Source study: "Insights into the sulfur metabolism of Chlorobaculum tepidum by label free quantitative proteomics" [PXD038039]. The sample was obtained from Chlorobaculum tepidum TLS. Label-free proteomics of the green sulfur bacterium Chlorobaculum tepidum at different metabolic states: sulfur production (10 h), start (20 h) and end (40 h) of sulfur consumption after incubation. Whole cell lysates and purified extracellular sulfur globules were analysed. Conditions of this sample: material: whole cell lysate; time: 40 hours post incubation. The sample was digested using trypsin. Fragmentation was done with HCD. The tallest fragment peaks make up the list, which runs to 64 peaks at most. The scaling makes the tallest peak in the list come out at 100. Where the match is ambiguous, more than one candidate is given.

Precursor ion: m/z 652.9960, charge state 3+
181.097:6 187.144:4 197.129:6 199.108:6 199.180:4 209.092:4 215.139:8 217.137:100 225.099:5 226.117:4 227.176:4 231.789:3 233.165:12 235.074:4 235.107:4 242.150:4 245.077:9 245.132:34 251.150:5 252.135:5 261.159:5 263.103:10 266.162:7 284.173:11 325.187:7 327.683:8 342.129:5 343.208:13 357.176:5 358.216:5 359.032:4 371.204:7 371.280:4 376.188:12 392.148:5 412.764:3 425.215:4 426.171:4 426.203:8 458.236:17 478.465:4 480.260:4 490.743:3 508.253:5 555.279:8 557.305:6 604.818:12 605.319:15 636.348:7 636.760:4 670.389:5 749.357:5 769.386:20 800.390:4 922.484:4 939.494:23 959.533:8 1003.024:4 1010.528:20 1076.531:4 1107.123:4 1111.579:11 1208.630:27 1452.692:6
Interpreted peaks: 217.137 [a2] | 245.132 [b2] | 1208.630 [y12] | 939.494 [y9] | 769.386 [y7] | 1010.528 [y10] | 458.236 [y4] | 605.319 [y12++ M+1] | 233.165 [int. LF-CO] | 604.818 [y12++] | 376.188 [y7-H2O++] | 1111.579 [y11] | 284.173 [y2] | 263.103 [int. FD] | 245.077 [int. DE] | 555.279 [int. PTAGLD] | 327.683 [y6++] | 266.162 [y2-H2O] | 371.204 [y3] | 636.348 [y6-H2O] | 557.305 [y5] | 197.129 [int. PV] | 181.097 [int. PT-H2O] | 1452.692 [y14] | 199.108 [int. PT] | 392.148 [int. FDE] | 508.253 [int. PVSSH] | 358.216 [b3] | 342.129 [int. DEP] | 749.357 [b6] | 225.099 [int. SH] | 357.176 [int. AGLD] | 261.159 [int. LF] | 199.180 [int. IL-CO] | 800.390 [y15++] | 242.150 [int. AGL] | 227.176 [int. IL] | 235.107 [int. FD-CO]
Likeliest peptide: MILFDEPTAGLDPVSSHK
Estimated confidence: 0.99
Runners-up: none
Elemental formula: C87H137N21O28S; Theoretical neutral mass: 1955.9663 Da; Mass error: -0.0 ppm; Bonds covered: 13 of 17; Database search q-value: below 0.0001; Organism: Chlorobaculum tepidum; Measured neutral mass: 1955.966 Da; Residues the ladder does not order: M1-I2, D5-E6, G10-L11, H17-K18